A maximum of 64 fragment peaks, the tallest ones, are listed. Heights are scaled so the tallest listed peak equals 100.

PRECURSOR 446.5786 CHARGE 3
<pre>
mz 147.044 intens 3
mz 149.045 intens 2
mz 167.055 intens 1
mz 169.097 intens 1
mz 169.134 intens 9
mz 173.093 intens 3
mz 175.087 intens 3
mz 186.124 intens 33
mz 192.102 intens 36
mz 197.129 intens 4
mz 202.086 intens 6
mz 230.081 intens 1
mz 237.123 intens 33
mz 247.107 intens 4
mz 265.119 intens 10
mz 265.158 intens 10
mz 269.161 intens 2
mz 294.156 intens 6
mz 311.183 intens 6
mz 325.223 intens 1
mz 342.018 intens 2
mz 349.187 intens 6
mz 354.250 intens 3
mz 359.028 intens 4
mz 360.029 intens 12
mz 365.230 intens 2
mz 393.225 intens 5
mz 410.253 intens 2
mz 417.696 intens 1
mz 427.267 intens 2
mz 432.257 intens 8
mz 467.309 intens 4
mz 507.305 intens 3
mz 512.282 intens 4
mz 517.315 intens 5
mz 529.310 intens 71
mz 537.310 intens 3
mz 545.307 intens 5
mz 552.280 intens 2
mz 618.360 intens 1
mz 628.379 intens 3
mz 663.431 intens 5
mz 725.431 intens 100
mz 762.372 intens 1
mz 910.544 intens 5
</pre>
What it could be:
1) YTYGKPVPGRVT, very high
Modifications: none
Molecular formula: C62H96N16O17
Calculated monoisotopic mass: 1336.7139 Da
Precursor error: +0.0 ppm
Explained intensity: 73%
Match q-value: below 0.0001
Organism: Bos taurus
Observed mass: 1336.714 Da
Order not fixed by the main ion series: Y1-T2, G9-T12
Annotation:
<pre>
mz 147.044 intens 3 "?"
mz 149.045 intens 2 "?"
mz 167.055 intens 1 "?"
mz 169.097 intens 1 "?"
mz 169.134 intens 9 "PV-CO internal"
mz 173.093 intens 3 "?"
mz 175.087 intens 3 "?"
mz 186.124 intens 33 "GK internal"
mz 192.102 intens 36 "?"
mz 197.129 intens 4 "PV internal"
mz 202.086 intens 6 "?"
mz 230.081 intens 1 "?"
mz 237.123 intens 33 "a2"
mz 247.107 intens 4 "b2-H2O"
mz 265.119 intens 10 "b2"
mz 265.158 intens 10 "y5²⁺"
mz 269.161 intens 2 "?"
mz 294.156 intens 6 "?"
mz 311.183 intens 6 "PGR internal"
mz 325.223 intens 1 "KPV internal"
mz 342.018 intens 2 "?"
mz 349.187 intens 6 "YGK internal"
mz 354.250 intens 3 "?"
mz 359.028 intens 4 "?"
mz 360.029 intens 12 "?"
mz 365.230 intens 2 "?"
mz 393.225 intens 5 "?"
mz 410.253 intens 2 "VPGR internal"
mz 417.696 intens 1 "?"
mz 427.267 intens 2 "y8²⁺"
mz 432.257 intens 8 "y4"
mz 467.309 intens 4 "?"
mz 507.305 intens 3 "PVPGR internal"
mz 512.282 intens 4 "y5-NH3"
mz 517.315 intens 5 "?"
mz 529.310 intens 71 "y5"
mz 537.310 intens 3 "y10²⁺"
mz 545.307 intens 5 "?"
mz 552.280 intens 2 "?"
mz 618.360 intens 1 "?"
mz 628.379 intens 3 "y6"
mz 663.431 intens 5 "?"
mz 725.431 intens 100 "y7"
mz 762.372 intens 1 "?"
mz 910.544 intens 5 "y9"
</pre>

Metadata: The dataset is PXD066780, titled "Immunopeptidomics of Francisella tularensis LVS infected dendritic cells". A protease was not used on the sample before the peptides were measured. Which instrument? Q Exactive.